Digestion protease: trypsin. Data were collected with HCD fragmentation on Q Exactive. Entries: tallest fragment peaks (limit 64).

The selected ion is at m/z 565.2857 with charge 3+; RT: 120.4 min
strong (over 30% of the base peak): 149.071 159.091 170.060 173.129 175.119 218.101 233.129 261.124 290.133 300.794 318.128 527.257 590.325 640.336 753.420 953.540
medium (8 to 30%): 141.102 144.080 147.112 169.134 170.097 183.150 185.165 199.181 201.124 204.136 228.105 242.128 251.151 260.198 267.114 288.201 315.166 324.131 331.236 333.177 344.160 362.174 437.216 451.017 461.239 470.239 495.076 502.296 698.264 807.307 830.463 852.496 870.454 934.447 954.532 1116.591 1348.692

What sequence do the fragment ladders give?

For the precursor at m/z 565.2857 in charge state 3+, the neutral mass is 1692.835 Da.

y series, C-terminal end first, starting from the mass of water plus a proton (19.018):
y1 147.112: +128.094 = K
y2 204.136: +57.024 = G
y3 333.177: +129.041 = E
y4 470.239: +137.062 = H
y5 527.257: +57.018 = G
y6 640.336: +113.079 = L/I
y7 753.420: +113.084 = L/I
y8 852.496: +99.076 = V
y9 953.540: +101.044 = T
y10 1116.591: +163.051 = Y
From the last y ion up to MH+: 577.25 = unidentified residues

Together the steps give [577.25]YTVLLGHEGK, with each open stretch written as its mass. I and L are not distinguished.

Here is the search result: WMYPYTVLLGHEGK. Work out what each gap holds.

The gap of 577.25 is WMYP, calculated 577.236.
The peptide's calculated mass is 1692.833 Da.

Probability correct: 99%
Peak assignments: 147.112 -> y1+ | 204.136 -> y2+ | 333.177 -> y3+ | 470.239 -> y4+ | 527.257 -> y5+ | 640.336 -> y6+ | 753.420 -> y7+ | 852.496 -> y8+ | 953.540 -> y9+ | 1116.591 -> y10+ | 318.128 -> b2+ | 315.166 -> y3-H2O+ | 290.133 -> a2+ | 324.131 -> GHE internal | 437.216 -> LGHE internal | 461.239 -> PYTV internal | 159.091 -> imm W